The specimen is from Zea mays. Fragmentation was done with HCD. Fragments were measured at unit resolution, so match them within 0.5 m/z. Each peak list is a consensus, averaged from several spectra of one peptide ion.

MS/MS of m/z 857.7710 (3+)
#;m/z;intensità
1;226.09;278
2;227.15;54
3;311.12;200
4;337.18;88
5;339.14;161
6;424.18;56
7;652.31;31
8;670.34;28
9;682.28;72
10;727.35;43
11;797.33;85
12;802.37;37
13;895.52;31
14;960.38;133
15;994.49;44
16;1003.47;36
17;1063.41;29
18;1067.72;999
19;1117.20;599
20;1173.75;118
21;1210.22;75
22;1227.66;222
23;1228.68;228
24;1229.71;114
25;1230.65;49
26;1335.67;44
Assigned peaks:
- 226.09: b3
- 311.12: a4
- 339.14: b4
- 652.31: a7
- 994.49: y10-H2O
- 1067.72: y19 2+
- 1117.20: y20 2+
- 1173.75: y21 2+
Candidate: GPALVLEVEHC[Carbamidomethyl]VVRPDAPAEEAGR
Chance of being right: 60%